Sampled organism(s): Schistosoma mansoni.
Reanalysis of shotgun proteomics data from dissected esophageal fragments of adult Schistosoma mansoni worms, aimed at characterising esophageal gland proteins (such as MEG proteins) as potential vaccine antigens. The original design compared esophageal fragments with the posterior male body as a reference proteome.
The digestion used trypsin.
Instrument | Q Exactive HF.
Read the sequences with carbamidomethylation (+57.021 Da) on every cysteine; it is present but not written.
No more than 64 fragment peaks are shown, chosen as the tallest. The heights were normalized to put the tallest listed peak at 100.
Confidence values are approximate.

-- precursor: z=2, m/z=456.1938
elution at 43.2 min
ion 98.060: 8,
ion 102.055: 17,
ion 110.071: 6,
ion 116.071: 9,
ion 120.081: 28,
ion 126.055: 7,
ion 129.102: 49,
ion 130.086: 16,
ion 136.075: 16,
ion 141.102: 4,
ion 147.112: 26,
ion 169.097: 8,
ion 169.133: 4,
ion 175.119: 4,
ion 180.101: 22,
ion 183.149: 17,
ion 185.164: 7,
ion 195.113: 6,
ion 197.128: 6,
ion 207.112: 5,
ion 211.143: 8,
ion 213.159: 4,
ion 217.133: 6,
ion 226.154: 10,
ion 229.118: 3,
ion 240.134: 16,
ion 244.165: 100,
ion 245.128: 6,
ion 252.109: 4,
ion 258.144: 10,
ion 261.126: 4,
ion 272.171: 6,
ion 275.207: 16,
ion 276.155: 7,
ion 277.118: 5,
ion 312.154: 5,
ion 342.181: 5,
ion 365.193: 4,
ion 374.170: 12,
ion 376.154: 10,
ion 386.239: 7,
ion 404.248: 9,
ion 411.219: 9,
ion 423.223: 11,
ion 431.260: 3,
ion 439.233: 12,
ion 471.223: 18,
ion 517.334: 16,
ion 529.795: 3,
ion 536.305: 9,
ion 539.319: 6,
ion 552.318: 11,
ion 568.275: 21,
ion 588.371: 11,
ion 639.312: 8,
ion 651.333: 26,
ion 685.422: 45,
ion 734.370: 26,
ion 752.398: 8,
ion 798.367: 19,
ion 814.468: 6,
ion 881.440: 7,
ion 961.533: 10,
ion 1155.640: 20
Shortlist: {"ADEGYIM[Oxidation]P": "60%", "none of these": "40%"}
Observed mass: 910.373 Da
Assignments:
imm E: 102.06
imm Y: 136.08
y1: 116.07
y1-H2O: 98.06
Likely also present: LPPPFEPAIEKK, charge 3, m/z 455.93; its peaks: y1 147.11, b2 211.14, y2 275.21, y3 404.25, y4 517.33, b5 552.32, y5 588.37, y6 685.42, y7 814.47, y8 961.53, y10 1155.64